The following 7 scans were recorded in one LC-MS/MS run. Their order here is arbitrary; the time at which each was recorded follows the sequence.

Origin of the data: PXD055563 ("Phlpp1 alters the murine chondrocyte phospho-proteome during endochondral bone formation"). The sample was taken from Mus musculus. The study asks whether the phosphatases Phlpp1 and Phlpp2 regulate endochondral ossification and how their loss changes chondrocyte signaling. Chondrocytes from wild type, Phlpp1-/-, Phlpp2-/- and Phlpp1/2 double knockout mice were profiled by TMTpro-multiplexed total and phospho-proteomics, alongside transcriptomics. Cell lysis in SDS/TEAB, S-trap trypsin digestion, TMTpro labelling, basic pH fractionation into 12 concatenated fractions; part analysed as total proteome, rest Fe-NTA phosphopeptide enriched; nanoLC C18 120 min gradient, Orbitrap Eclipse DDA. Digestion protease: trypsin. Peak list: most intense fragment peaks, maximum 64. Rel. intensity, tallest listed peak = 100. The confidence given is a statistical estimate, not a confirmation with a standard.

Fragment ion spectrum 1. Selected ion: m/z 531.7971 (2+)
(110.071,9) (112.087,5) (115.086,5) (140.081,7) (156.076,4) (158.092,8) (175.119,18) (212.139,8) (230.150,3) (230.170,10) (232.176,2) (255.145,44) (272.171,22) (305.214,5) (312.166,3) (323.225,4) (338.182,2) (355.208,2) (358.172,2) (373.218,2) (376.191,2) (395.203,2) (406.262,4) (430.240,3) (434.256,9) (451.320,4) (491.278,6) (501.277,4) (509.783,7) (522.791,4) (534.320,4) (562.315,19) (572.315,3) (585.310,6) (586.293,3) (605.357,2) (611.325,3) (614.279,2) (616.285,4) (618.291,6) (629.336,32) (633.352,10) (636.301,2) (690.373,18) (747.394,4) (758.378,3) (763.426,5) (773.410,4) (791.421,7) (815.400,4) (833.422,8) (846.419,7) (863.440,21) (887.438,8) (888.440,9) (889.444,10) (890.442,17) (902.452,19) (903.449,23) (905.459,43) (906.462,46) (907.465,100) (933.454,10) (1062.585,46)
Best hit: (tmtpro)-EGAAGTPR - 0.99
Fragment annotation:
(110.071,9)(?) (112.087,5)(imm R-NH3) (115.086,5)(?) (140.081,7)(?) (156.076,4)(?) (158.092,8)(y1-NH3) (175.119,18)(y1) (212.139,8)(?) (230.150,3)(?) (230.170,10)(?) (232.176,2)(?) (255.145,44)(y2-NH3) (272.171,22)(y2) (305.214,5)(whole tag) (312.166,3)(?) (323.225,4)(?) (338.182,2)(?) (355.208,2)(y3-H2O) (358.172,2)(?) (373.218,2)(y3) (376.191,2)(?) (395.203,2)(?) (406.262,4)(a1) (430.240,3)(y4) (434.256,9)(b1) (451.320,4)(?) (491.278,6)(b2) (501.277,4)(y5) (509.783,7)(?) (522.791,4)(p-H2O++) (534.320,4)(a3) (562.315,19)(b3) (572.315,3)(y6) (585.310,6)(?) (586.293,3)(?) (605.357,2)(a4) (611.325,3)(y7-H2O) (614.279,2)(?) (616.285,4)(?) (618.291,6)(?) (629.336,32)(y7) (633.352,10)(b4) (636.301,2)(?) (690.373,18)(b5) (747.394,4)(?) (758.378,3)(?) (763.426,5)(a6) (773.410,4)(b6-H2O) (791.421,7)(b6) (815.400,4)(?) (833.422,8)(?) (846.419,7)(?) (863.440,21)(?) (887.438,8)(?) (888.440,9)(?) (889.444,10)(?) (890.442,17)(?) (902.452,19)(?) (903.449,23)(?) (905.459,43)(?) (906.462,46)(?) (907.465,100)(?) (933.454,10)(?) (1062.585,46)(p)
Eluted at 22.9 min

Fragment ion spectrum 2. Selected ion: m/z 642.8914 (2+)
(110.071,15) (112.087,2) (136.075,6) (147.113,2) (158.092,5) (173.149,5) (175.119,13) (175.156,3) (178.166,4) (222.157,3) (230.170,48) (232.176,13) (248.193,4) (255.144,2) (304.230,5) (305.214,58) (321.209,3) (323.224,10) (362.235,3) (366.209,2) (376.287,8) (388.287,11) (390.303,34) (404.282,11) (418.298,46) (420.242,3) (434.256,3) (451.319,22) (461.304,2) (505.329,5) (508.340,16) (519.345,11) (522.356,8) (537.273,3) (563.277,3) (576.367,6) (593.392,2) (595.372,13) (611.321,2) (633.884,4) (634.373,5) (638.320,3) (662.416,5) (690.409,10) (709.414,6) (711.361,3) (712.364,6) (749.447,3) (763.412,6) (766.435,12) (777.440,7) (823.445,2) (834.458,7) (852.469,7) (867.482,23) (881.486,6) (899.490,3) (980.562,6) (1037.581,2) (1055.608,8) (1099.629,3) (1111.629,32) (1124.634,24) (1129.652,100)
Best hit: (tmtpro)-ITGNSGK(tmtpro) - 0.99
Fragment annotation:
(110.071,15)(?) (112.087,2)(?) (136.075,6)(?) (147.113,2)(?) (158.092,5)(?) (173.149,5)(?) (175.119,13)(?) (175.156,3)(?) (178.166,4)(?) (222.157,3)(?) (230.170,48)(?) (232.176,13)(?) (248.193,4)(?) (255.144,2)(?) (304.230,5)(?) (305.214,58)(whole tag) (321.209,3)(?) (323.224,10)(?) (362.235,3)(?) (366.209,2)(?) (376.287,8)(?) (388.287,11)(?) (390.303,34)(a1) (404.282,11)(?) (418.298,46)(b1) (420.242,3)(?) (434.256,3)(?) (451.319,22)(y1) (461.304,2)(?) (505.329,5)(?) (508.340,16)(y2) (519.345,11)(b2) (522.356,8)(?) (537.273,3)(?) (563.277,3)(?) (576.367,6)(b3) (593.392,2)(?) (595.372,13)(y3) (611.321,2)(?) (633.884,4)(p-H2O++) (634.373,5)(p-NH3++) (638.320,3)(?) (662.416,5)(a4) (690.409,10)(b4) (709.414,6)(y4) (711.361,3)(?) (712.364,6)(?) (749.447,3)(a5) (763.412,6)(?) (766.435,12)(y5) (777.440,7)(b5) (823.445,2)(?) (834.458,7)(b6) (852.469,7)(?) (867.482,23)(y6) (881.486,6)(?) (899.490,3)(?) (980.562,6)(?) (1037.581,2)(?) (1055.608,8)(?) (1099.629,3)(?) (1111.629,32)(?) (1124.634,24)(?) (1129.652,100)(?)
Eluted at 45.3 min

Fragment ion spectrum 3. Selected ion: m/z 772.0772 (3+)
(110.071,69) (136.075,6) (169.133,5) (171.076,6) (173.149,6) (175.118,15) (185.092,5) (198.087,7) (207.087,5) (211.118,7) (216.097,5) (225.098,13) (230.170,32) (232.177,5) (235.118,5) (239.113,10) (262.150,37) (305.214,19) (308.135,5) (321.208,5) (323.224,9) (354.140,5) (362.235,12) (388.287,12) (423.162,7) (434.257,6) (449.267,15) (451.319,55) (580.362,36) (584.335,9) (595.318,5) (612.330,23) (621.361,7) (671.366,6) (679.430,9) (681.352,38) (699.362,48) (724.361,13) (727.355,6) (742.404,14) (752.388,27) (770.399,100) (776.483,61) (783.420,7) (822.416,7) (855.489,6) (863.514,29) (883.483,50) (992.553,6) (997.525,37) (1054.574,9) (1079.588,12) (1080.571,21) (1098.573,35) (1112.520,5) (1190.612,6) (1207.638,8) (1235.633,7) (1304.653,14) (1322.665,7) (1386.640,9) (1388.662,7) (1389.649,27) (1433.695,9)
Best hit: (tmtpro)-GSYSALNTHSESPVEK(tmtpro) - 0.99
Fragment annotation:
(110.071,69)(imm H) (136.075,6)(imm Y) (169.133,5)(?) (171.076,6)(?) (173.149,6)(?) (175.118,15)(?) (185.092,5)(internal SP) (198.087,7)(internal NT-H2O) (207.087,5)(internal HS-H2O) (211.118,7)(internal TH-CO) (216.097,5)(internal NT) (225.098,13)(internal HS) (230.170,32)(?) (232.177,5)(?) (235.118,5)(?) (239.113,10)(internal TH) (262.150,37)(?) (305.214,19)(whole tag) (308.135,5)(?) (321.208,5)(?) (323.224,9)(?) (354.140,5)(internal HSE) (362.235,12)(b1) (388.287,12)(?) (423.162,7)(?) (434.257,6)(?) (449.267,15)(b2) (451.319,55)(y1) (580.362,36)(y2) (584.335,9)(a3) (595.318,5)(?) (612.330,23)(b3) (621.361,7)(?) (671.366,6)(a4) (679.430,9)(y3) (681.352,38)(b4-H2O) (699.362,48)(b4) (724.361,13)(?) (727.355,6)(?) (742.404,14)(a5) (752.388,27)(b5-H2O) (770.399,100)(b5) (776.483,61)(y4) (783.420,7)(?) (822.416,7)(?) (855.489,6)(a6) (863.514,29)(y5) (883.483,50)(b6) (992.553,6)(y6) (997.525,37)(b7) (1054.574,9)(?) (1079.588,12)(y7) (1080.571,21)(b8-H2O) (1098.573,35)(b8) (1112.520,5)(?) (1190.612,6)(?) (1207.638,8)(a9) (1235.633,7)(b9) (1304.653,14)(b10-H2O) (1322.665,7)(b10) (1386.640,9)(?) (1388.662,7)(?) (1389.649,27)(?) (1433.695,9)(b11-H2O)
Eluted at 57.1 min

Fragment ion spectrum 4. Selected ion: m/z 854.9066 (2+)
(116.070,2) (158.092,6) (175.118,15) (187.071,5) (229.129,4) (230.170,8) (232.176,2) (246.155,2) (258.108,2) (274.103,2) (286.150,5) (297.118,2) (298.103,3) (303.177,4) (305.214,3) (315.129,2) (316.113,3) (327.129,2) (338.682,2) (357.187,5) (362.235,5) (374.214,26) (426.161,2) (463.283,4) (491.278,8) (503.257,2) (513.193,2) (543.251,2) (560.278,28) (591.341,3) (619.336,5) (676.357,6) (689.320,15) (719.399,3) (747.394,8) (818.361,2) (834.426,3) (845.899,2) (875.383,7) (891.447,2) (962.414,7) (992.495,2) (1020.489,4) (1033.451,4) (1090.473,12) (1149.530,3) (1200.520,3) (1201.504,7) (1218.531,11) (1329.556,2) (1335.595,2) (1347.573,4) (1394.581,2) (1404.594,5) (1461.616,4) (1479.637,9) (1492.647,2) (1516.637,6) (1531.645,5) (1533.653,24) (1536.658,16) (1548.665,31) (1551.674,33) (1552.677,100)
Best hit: (tmtpro)-GEQGASGEEGEAGAR - 0.99
Fragment annotation:
(116.070,2)(?) (158.092,6)(y1-NH3) (175.118,15)(y1) (187.071,5)(internal GE) (229.129,4)(y2-NH3) (230.170,8)(?) (232.176,2)(?) (246.155,2)(y2) (258.108,2)(internal EQ) (274.103,2)(internal SGE) (286.150,5)(y3-NH3) (297.118,2)(internal EQG-H2O) (298.103,3)(internal GEE-H2O) (303.177,4)(y3) (305.214,3)(whole tag) (315.129,2)(internal EQG) (316.113,3)(internal GEE) (327.129,2)(?) (338.682,2)(?) (357.187,5)(y4-NH3) (362.235,5)(b1) (374.214,26)(y4) (426.161,2)(?) (463.283,4)(a2) (491.278,8)(b2) (503.257,2)(y5) (513.193,2)(?) (543.251,2)(y6-NH3) (560.278,28)(y6) (591.341,3)(a3) (619.336,5)(b3) (676.357,6)(b4) (689.320,15)(y7) (719.399,3)(a5) (747.394,8)(b5) (818.361,2)(y8) (834.426,3)(b6) (845.899,2)(p-H2O++) (875.383,7)(y9) (891.447,2)(b7) (962.414,7)(y10) (992.495,2)(a8) (1020.489,4)(b8) (1033.451,4)(y11) (1090.473,12)(y12) (1149.530,3)(b9) (1200.520,3)(y13-H2O) (1201.504,7)(y13-NH3) (1218.531,11)(y13) (1329.556,2)(y14-H2O) (1335.595,2)(b11) (1347.573,4)(y14) (1394.581,2)(?) (1404.594,5)(?) (1461.616,4)(?) (1479.637,9)(?) (1492.647,2)(?) (1516.637,6)(?) (1531.645,5)(?) (1533.653,24)(?) (1536.658,16)(?) (1548.665,31)(?) (1551.674,33)(?) (1552.677,100)(?)
Eluted at 23.0 min

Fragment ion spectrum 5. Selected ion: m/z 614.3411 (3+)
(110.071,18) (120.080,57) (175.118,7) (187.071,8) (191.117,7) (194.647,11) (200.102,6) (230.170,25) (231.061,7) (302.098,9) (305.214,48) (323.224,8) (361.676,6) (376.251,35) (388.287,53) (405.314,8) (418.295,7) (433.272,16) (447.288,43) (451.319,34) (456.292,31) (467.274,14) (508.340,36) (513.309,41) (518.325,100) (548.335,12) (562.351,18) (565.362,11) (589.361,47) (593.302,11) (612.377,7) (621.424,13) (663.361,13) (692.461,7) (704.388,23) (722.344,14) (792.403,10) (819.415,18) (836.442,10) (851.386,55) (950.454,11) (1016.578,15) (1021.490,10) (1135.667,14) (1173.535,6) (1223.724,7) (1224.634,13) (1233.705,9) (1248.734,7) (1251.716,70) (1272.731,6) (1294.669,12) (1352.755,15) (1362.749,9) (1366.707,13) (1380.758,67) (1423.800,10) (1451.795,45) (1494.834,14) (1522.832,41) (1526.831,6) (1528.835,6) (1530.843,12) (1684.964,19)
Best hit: (tmtpro)-QC(cam)EEVAQALGK(tmtpro) - 0.99
Fragment annotation:
(110.071,18)(?) (120.080,57)(?) (175.118,7)(?) (187.071,8)(?) (191.117,7)(?) (194.647,11)(?) (200.102,6)(?) (230.170,25)(?) (231.061,7)(?) (302.098,9)(?) (305.214,48)(whole tag) (323.224,8)(?) (361.676,6)(?) (376.251,35)(?) (388.287,53)(?) (405.314,8)(?) (418.295,7)(?) (433.272,16)(b1) (447.288,43)(?) (451.319,34)(y1) (456.292,31)(?) (467.274,14)(?) (508.340,36)(y2) (513.309,41)(?) (518.325,100)(?) (548.335,12)(?) (562.351,18)(?) (565.362,11)(?) (589.361,47)(?) (593.302,11)(b2) (612.377,7)(?) (621.424,13)(y3) (663.361,13)(?) (692.461,7)(y4) (704.388,23)(?) (722.344,14)(b3) (792.403,10)(?) (819.415,18)(?) (836.442,10)(?) (851.386,55)(b4) (950.454,11)(b5) (1016.578,15)(?) (1021.490,10)(b6) (1135.667,14)(?) (1173.535,6)(?) (1223.724,7)(?) (1224.634,13)(?) (1233.705,9)(?) (1248.734,7)(?) (1251.716,70)(?) (1272.731,6)(?) (1294.669,12)(?) (1352.755,15)(?) (1362.749,9)(?) (1366.707,13)(?) (1380.758,67)(?) (1423.800,10)(?) (1451.795,45)(?) (1494.834,14)(?) (1522.832,41)(?) (1526.831,6)(?) (1528.835,6)(?) (1530.843,12)(?) (1684.964,19)(?)
Eluted at 74.1 min

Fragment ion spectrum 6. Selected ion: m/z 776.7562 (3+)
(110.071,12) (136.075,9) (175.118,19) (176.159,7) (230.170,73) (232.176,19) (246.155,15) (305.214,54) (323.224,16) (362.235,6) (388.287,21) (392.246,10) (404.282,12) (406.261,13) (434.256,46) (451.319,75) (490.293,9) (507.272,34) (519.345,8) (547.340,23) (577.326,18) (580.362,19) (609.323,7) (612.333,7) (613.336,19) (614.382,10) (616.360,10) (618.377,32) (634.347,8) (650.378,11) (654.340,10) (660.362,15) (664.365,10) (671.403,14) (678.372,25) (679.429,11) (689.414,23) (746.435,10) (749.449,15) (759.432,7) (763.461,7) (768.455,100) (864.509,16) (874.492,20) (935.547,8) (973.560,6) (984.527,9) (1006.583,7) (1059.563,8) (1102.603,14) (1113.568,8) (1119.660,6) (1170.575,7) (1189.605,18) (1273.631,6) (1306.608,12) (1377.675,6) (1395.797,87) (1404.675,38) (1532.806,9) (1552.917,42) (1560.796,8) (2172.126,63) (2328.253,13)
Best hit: (tmtpro)-SDFK(tmtpro)EESEPGYK(tmtpro) - 0.99
Fragment annotation:
(110.071,12)(?) (136.075,9)(imm Y) (175.118,19)(?) (176.159,7)(?) (230.170,73)(?) (232.176,19)(?) (246.155,15)(?) (305.214,54)(whole tag) (323.224,16)(?) (362.235,6)(?) (388.287,21)(?) (392.246,10)(b1) (404.282,12)(?) (406.261,13)(?) (434.256,46)(?) (451.319,75)(y1) (490.293,9)(?) (507.272,34)(b2) (519.345,8)(?) (547.340,23)(?) (577.326,18)(?) (580.362,19)(?) (609.323,7)(?) (612.333,7)(?) (613.336,19)(?) (614.382,10)(y2) (616.360,10)(?) (618.377,32)(?) (634.347,8)(?) (650.378,11)(?) (654.340,10)(b3) (660.362,15)(?) (664.365,10)(?) (671.403,14)(y3) (678.372,25)(?) (679.429,11)(?) (689.414,23)(?) (746.435,10)(?) (749.449,15)(?) (759.432,7)(?) (763.461,7)(?) (768.455,100)(y4) (864.509,16)(?) (874.492,20)(?) (935.547,8)(?) (973.560,6)(?) (984.527,9)(y6) (1006.583,7)(?) (1059.563,8)(?) (1102.603,14)(?) (1113.568,8)(y7) (1119.660,6)(?) (1170.575,7)(?) (1189.605,18)(?) (1273.631,6)(?) (1306.608,12)(?) (1377.675,6)(?) (1395.797,87)(?) (1404.675,38)(?) (1532.806,9)(a8) (1552.917,42)(?) (1560.796,8)(b8) (2172.126,63)(?) (2328.253,13)(p)
Likely co-fragmented peptide: (tmtpro)-ELAAGQVEK(tmtpro), 2+, precursor 776.96. Ions: 547.340 b2; 580.362 y2; 618.377 b3; 679.429 y3; 689.414 b4; 746.435 b5; 864.509 y5; 874.492 b6; 935.547 y6; 973.560 b7; 1006.583 y7; 1102.603 b8; 1119.660 y8
Eluted at 60.3 min

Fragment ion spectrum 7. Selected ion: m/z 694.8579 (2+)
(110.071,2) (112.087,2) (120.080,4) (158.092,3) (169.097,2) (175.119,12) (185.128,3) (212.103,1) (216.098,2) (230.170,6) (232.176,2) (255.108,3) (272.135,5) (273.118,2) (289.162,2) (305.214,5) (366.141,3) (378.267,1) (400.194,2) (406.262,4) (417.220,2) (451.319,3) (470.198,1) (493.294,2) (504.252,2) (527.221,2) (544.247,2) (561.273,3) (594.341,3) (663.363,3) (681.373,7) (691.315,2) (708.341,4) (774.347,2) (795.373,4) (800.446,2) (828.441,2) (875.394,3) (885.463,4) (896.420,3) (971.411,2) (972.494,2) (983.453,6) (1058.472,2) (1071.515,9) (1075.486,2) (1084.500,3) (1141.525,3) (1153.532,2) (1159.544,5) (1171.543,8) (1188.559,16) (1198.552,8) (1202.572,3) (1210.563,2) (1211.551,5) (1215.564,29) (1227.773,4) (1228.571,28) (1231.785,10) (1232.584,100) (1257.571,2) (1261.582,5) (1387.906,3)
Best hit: (tmtpro)-TSTSFGSQNR - 0.99
Fragment annotation:
(110.071,2)(?) (112.087,2)(imm R-NH3) (120.080,4)(imm F) (158.092,3)(y1-NH3) (169.097,2)(?) (175.119,12)(y1) (185.128,3)(?) (212.103,1)(?) (216.098,2)(?) (230.170,6)(?) (232.176,2)(?) (255.108,3)(internal GSQ-H2O) (272.135,5)(y2-NH3) (273.118,2)(internal GSQ) (289.162,2)(y2) (305.214,5)(whole tag) (366.141,3)(?) (378.267,1)(a1) (400.194,2)(y3-NH3) (406.262,4)(b1) (417.220,2)(y3) (451.319,3)(?) (470.198,1)(?) (493.294,2)(b2) (504.252,2)(y4) (527.221,2)(?) (544.247,2)(y5-NH3) (561.273,3)(y5) (594.341,3)(b3) (663.363,3)(b4-H2O) (681.373,7)(b4) (691.315,2)(y6-NH3) (708.341,4)(y6) (774.347,2)(?) (795.373,4)(y7) (800.446,2)(a5) (828.441,2)(b5) (875.394,3)(?) (885.463,4)(b6) (896.420,3)(y8) (971.411,2)(?) (972.494,2)(b7) (983.453,6)(y9) (1058.472,2)(?) (1071.515,9)(?) (1075.486,2)(?) (1084.500,3)(?) (1141.525,3)(?) (1153.532,2)(?) (1159.544,5)(?) (1171.543,8)(?) (1188.559,16)(?) (1198.552,8)(?) (1202.572,3)(?) (1210.563,2)(?) (1211.551,5)(?) (1215.564,29)(?) (1227.773,4)(?) (1228.571,28)(?) (1231.785,10)(?) (1232.584,100)(?) (1257.571,2)(?) (1261.582,5)(?) (1387.906,3)(?)
Eluted at 35.5 min